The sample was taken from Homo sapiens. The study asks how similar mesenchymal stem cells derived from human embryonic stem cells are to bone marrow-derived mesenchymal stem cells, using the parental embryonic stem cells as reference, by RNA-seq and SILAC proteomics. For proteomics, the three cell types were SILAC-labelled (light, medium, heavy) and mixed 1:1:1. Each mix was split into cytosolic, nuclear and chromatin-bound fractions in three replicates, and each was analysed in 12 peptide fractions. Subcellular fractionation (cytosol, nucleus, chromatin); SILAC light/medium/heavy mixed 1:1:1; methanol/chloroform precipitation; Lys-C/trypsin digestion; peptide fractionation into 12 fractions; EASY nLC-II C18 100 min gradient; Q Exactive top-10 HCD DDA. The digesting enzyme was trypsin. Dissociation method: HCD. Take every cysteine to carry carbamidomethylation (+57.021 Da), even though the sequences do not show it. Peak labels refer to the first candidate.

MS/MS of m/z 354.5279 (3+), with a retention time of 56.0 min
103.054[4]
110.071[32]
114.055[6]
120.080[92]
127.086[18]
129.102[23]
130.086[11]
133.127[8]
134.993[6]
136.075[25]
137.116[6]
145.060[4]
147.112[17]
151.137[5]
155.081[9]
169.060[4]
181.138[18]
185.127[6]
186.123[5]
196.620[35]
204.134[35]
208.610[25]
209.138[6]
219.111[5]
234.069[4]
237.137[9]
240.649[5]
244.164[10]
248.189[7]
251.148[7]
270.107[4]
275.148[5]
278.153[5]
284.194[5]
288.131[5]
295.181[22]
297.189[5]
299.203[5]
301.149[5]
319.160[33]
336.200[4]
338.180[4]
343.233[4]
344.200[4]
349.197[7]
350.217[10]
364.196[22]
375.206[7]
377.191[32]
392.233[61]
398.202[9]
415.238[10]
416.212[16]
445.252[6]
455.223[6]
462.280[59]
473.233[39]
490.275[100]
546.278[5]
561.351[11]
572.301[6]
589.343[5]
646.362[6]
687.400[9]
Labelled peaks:
y1+ +K	147.112
y2+ +G	204.134
y3+ +N(deam)	319.160
y4+ +P	416.212
y4++	208.610
y5+ +G	473.233
y6+ +V	572.301
b3+ +RYG	377.191
b4+ +L	490.275
b5+ +V	589.343
b6+ +G	646.362
y1-H2O+	129.102
y1-NH3+	130.086
y2-H2O+	186.123
y3-H2O+	301.149
y4-H2O+	398.202
a3+	349.197
a4+	462.280
a5+	561.351
int(GPN(deam))	270.107
imm. Y	136.075
Best hit: RYGLVGPN(deam)GK
How sure: confident
Modified residues: deamidation on N8 | Calculated mass: 1060.5665 Da | Error: -4.4 ppm | Explained intensity: 48% | Source protein: ATP-binding cassette sub-family F member 1 (ABCF1, Q8NE71) | Organism: Homo sapiens